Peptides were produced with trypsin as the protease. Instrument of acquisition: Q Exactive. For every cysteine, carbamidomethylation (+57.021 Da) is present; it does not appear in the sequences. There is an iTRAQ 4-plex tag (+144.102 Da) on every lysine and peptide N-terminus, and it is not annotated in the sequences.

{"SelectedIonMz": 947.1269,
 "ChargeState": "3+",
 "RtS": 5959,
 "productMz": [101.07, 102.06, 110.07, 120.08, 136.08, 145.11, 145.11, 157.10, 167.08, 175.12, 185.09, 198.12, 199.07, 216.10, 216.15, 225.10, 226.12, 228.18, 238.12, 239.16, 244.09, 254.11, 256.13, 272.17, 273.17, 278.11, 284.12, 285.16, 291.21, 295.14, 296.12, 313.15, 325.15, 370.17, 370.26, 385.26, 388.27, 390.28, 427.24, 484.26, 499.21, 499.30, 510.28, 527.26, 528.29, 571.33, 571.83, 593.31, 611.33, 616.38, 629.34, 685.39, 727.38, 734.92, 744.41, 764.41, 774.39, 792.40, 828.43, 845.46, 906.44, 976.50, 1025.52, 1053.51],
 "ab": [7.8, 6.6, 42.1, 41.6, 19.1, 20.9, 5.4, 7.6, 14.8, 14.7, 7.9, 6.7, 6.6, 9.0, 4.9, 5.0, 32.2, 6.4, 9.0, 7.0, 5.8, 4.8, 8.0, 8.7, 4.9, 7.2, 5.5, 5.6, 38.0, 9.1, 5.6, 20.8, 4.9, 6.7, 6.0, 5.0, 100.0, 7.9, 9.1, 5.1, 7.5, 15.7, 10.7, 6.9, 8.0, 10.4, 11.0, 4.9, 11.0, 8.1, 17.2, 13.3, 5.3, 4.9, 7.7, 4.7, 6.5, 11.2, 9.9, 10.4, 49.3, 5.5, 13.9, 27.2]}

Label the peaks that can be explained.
{"y1": 291.21, "y2": 388.27, "y5": 744.41, "y6": 845.46, "y7": 976.50, "b1": 216.15, "b2": 273.17, "b4": 427.24, "b5": 528.29, "b6": 629.34, "b7": 792.40, "b8": 906.44, "b9": 1053.51, "y2-H2O": 370.26, "y3-NH3": 499.30, "y5-NH3": 727.38, "y6-NH3": 828.43, "b5-H2O": 510.28, "b6-H2O": 611.33, "b7-H2O": 774.39, "a7": 764.41, "a9": 1025.52, "int SP-CO": 157.10, "int SP-H2O": 167.08, "int SP": 185.09, "int PQ-CO": 198.12, "int QS": 216.10, "int PQ": 226.12, "int PGT-H2O": 238.12, "int NE": 244.09, "int PGT": 256.13, "int YN": 278.11, "int PQS-H2O": 295.14, "int PQS": 313.15, "int PSAN": 370.17, "int PSANE": 499.21, "imm. Q": 101.07, "imm. E": 102.06, "imm. F": 120.08, "imm. Y": 136.08, "tag ion": 145.11}

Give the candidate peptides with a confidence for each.
* AGPGTTYNFPQSPSANEMTNNQPK (firm)

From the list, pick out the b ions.
b1, b2, b4, b5, b6, b7, b8 and b9.

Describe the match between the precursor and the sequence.
The m/z calculates to 947.1235, so the error is +3.6 ppm.